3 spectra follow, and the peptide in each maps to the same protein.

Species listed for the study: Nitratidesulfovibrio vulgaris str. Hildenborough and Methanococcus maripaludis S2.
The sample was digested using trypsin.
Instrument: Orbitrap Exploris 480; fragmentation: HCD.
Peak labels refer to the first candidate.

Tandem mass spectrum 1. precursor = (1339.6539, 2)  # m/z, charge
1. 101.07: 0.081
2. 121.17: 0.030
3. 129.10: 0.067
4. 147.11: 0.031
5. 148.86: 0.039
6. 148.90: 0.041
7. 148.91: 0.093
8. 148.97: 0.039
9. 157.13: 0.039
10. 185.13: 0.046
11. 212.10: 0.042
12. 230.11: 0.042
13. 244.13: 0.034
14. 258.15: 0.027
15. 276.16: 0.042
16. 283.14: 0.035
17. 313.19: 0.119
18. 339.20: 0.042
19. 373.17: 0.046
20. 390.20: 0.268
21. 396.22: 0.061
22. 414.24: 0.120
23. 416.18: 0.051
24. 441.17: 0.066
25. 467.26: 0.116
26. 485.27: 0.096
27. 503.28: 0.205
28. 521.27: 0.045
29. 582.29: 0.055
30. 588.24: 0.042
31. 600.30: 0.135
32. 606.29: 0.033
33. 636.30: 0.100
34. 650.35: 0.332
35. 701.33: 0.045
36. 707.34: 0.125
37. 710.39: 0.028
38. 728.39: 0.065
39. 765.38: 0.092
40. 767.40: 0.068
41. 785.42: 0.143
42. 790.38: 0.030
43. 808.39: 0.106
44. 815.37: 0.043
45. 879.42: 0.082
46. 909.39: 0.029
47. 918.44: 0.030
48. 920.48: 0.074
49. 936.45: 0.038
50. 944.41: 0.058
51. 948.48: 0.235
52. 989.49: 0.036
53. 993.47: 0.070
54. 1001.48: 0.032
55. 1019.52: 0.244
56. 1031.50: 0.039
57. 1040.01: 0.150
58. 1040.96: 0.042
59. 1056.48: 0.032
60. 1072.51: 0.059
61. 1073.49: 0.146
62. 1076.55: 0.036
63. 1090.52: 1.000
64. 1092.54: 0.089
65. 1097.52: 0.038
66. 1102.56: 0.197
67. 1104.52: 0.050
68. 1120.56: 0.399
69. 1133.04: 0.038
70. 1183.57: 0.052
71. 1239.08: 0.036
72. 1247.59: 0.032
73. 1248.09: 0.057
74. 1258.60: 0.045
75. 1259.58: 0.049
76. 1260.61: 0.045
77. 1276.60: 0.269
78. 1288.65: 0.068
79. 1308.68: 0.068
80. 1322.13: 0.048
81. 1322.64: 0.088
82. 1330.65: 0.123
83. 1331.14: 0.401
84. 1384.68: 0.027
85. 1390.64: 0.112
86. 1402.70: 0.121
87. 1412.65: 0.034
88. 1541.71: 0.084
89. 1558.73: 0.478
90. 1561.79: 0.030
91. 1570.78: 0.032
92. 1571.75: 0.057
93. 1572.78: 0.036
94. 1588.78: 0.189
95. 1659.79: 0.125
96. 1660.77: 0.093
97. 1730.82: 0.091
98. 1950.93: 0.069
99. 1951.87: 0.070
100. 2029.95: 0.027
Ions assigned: 147.11: y1 +K, 276.16: y2 +E, 390.20: y3 +N, 503.28: y4 +L, 650.35: y5 +F, 765.38: y6 +D, 879.42: y7 +N, 993.47: y8 +N, 1090.52: y9 +P, 1276.60: y10 +W, 1390.64: y11 +N, 1558.73: y13 +PA, 1659.79: y14 +T, 1730.82: y15 +A, 1040.01: y18^2+ +KGY, 1097.52: y19^2+ +D, 1133.04: y20^2+ +A, 1183.57: y21^2+ +T, 1247.59: y22^2+ +Q, 185.13: b2 +AL, 313.19: b3 +Q, 414.24: b4 +T, 485.27: b5 +A, 600.30: b6 +D, 728.39: b7 +K, 785.42: b8 +G, 948.48: b9 +Y, 1019.52: b10 +A, 1120.56: b11 +T, 1288.65: b13 +PA, 1402.70: b14 +N, 1588.78: b15 +W, 129.10: y1-H2O, 258.15: y2-H2O, 373.17: y3-NH3, 1072.51: y9-H2O, 1073.49: y9-NH3, 1258.60: y10-H2O, 1259.58: y10-NH3, 1541.71: y13-NH3, 1239.08: y22-NH3^2+, 396.22: b4-H2O, 467.26: b5-H2O, 582.29: b6-H2O, 710.39: b7-H2O, 767.40: b8-H2O, 1102.56: b11-H2O, 1384.68: b14-H2O, 1570.78: b15-H2O, 1571.75: b15-NH3, 157.13: a2, 920.48: a9, 1330.65: p-H2O^2+, 1331.14: p-NH3^2+, 212.10: int. PN, 230.11: int. QT, 244.13: int. DK, 283.14: int. PAN, 416.18: int. QTAD, 441.17: int. PNND, 588.24: int. PNNDF, 701.33: int. PNNDFL, 101.07: Q immonium, 1248.09: y22^2+ isotope
Suggested sequence: ALQTADKGYATPANWPNNDFLNEK
Confidence in the match: 99%
Close rivals: n/a

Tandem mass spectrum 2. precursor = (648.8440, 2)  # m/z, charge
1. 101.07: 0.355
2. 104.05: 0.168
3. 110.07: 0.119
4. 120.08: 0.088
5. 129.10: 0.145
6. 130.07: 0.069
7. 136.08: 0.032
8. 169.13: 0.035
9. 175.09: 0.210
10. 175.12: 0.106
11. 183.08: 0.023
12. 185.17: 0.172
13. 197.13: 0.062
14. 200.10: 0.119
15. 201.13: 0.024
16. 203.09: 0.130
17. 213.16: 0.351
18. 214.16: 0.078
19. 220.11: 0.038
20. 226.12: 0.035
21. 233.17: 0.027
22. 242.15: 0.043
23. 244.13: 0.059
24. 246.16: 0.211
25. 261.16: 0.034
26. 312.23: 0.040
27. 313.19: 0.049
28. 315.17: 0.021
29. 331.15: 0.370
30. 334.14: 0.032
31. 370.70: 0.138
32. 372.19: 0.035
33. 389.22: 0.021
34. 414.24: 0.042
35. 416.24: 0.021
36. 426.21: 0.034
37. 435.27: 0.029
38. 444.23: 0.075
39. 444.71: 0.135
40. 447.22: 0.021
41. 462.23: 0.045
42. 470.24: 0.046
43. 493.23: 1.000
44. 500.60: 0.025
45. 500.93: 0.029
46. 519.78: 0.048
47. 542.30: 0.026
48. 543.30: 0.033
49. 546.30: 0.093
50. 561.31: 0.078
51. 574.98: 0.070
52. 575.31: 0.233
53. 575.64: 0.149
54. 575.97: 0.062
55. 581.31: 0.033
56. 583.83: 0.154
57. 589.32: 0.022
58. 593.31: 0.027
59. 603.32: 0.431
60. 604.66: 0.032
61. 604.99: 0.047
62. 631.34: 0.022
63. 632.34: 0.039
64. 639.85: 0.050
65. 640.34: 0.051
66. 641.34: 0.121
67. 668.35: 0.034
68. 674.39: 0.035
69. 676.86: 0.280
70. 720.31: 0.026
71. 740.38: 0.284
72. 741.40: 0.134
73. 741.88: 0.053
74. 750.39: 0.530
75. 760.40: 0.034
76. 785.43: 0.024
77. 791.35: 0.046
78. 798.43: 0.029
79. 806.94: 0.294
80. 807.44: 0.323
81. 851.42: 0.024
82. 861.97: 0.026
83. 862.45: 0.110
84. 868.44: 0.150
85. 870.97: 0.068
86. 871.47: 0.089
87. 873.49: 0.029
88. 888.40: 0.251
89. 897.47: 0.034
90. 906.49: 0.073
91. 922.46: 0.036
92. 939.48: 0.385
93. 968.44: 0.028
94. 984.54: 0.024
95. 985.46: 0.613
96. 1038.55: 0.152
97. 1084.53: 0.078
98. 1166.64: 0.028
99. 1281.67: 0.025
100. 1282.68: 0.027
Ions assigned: 175.12: y1 +R, 246.16: y2 +A, 720.31: y6, 791.35: y7 +A, 888.40: y8 +P, 444.71: y8^2+, 985.46: y9 +P, 493.23: y9^2+, 1084.53: y10 +V, 213.16: b2 +VI, 312.23: b3 +V, 968.44: y9-NH3, 674.39: b7-NH3, 185.17: a2, 104.05: M immonium
Suggested sequence: VIVPPANNMDAR
Confidence in the match: 99%
Close rivals: n/a
Likely also present: MAQLFADKVAQHGGSVQR (3+), giving 203.09: b2, 331.15: b3, 444.23: b4, 546.30: y5, 603.32: y6, 868.44: y8, 939.48: y9, 1038.55: y10, 1166.64: y11, 1281.67: y12

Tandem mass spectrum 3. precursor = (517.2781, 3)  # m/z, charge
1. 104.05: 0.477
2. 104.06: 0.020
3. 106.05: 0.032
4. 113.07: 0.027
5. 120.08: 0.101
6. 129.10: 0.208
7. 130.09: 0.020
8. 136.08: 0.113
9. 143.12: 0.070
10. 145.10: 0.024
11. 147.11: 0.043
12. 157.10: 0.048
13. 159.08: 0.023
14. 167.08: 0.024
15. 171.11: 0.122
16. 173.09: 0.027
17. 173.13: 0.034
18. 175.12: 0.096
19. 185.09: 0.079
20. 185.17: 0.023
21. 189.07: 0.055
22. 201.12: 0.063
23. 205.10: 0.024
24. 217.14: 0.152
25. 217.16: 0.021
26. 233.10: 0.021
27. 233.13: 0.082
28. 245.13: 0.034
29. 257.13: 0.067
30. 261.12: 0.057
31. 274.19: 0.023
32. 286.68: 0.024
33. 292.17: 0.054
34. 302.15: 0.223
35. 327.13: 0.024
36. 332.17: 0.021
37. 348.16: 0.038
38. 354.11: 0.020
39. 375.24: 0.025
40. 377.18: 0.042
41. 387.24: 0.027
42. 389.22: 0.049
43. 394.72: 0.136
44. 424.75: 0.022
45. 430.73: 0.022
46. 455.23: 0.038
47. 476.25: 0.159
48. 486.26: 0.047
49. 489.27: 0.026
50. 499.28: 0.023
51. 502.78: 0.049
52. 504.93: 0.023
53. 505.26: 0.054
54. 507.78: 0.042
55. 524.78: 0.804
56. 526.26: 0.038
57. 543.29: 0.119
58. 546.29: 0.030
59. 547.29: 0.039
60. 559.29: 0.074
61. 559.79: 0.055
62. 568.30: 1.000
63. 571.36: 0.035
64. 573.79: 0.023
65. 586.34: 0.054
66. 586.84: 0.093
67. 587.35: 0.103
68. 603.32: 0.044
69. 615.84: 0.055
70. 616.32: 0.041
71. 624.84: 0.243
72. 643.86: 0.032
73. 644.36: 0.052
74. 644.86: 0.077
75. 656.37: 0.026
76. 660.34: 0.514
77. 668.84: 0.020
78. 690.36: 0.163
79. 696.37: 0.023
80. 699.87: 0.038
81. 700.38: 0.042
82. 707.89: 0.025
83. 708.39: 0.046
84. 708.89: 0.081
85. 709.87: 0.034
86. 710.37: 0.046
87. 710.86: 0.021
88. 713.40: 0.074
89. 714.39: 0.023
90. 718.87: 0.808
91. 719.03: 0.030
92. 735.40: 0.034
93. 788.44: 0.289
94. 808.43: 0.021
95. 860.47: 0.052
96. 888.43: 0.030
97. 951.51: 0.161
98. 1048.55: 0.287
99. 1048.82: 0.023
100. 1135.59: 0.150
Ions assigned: 175.12: y1 +R, 274.19: y2 +V, 375.24: y3 +T, 489.27: y4 +N, 603.32: y5 +N, 660.34: y6 +G, 788.44: y7 +K, 394.72: y7^2+, 951.51: y8 +Y, 476.25: y8^2+, 1048.55: y9 +P, 524.78: y9^2+, 1135.59: y10 +S, 568.30: y10^2+, 624.84: y11^2+ +I, 690.36: y12^2+ +M, 718.87: y13^2+ +G, 171.11: b2 +LG, 302.15: b3 +M, 559.29: y10-H2O^2+, 559.79: y10-NH3^2+, 615.84: y11-H2O^2+, 616.32: y11-NH3^2+, 709.87: y13-H2O^2+, 143.12: a2, 157.10: int. SP-CO, 167.08: int. SP-H2O, 173.13: int. IS-CO, 185.09: int. SP, 189.07: int. GM, 201.12: int. IS, 217.14: int. MI-CO, 233.13: int. PY-CO, 245.13: int. MI, 261.12: int. PY, 292.17: int. YK, 332.17: int. MIS, 348.16: int. SPY, 104.05: M immonium, 136.08: Y immonium, 710.37: y13-H2O^2+ isotope
Suggested sequence: LGMISPYKGNNTVR
Confidence in the match: 99%
Close rivals: n/a

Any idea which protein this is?
Peroxiredoxin (MMP1174, Q6LY19, Methanococcus maripaludis).

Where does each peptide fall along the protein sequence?
LGMISPYKGNNTVR (109-122), ALQTADKGYATPANWPNNDFLNEK (156-179), VIVPPANNMDAR (180-191).

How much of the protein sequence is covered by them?
50 of 217 residues, which is 23%.